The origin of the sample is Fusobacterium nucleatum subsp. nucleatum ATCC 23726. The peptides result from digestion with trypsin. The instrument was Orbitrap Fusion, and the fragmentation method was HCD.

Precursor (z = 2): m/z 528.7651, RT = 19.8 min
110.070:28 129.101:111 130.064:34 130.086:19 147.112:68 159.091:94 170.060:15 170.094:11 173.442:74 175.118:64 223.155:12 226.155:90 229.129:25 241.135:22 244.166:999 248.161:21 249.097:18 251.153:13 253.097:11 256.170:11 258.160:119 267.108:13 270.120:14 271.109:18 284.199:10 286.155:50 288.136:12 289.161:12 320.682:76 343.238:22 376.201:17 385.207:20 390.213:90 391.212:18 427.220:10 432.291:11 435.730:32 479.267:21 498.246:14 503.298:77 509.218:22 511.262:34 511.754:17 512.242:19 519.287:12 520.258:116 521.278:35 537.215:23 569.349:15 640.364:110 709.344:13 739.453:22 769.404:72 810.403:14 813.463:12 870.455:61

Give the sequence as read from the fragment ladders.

The precursor m/z of 528.7651 at charge 2+ translates to a neutral mass of 1055.516 Da.

y-ion series, C-terminus onward, starting at 19.018 (water plus a proton):
y1 175.118: +156.100 = R
y2 289.161: +114.043 = N
y3 390.213: +101.052 = T
y4 503.298: +113.085 = L/I
y5 640.364: +137.066 = H
y6 769.404: +129.040 = E
y7 870.455: +101.051 = T
Going from the last y ion to the whole peptide (MH+): 186.07 = W

Match = WTEHITNR, mass (calc.) = 1055.515 Da. The steps do not tell L from I, so the letters chosen there are not shown by the ladders.

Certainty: 99%
Ions assigned:
- H immonium, 110.070
- W immonium, 159.091
- y1, 175.118
- b2-H2O, 270.120
- b2, 288.136
- y2, 289.161
- y5++, 320.682
- y6-H2O++, 376.201
- y6++, 385.207
- y3, 390.213
- y7-NH3++, 427.220
- y7++, 435.730
- y4, 503.298
- precursor-NH3++, 520.258
- y5, 640.364
- y6, 769.404
- y7, 870.455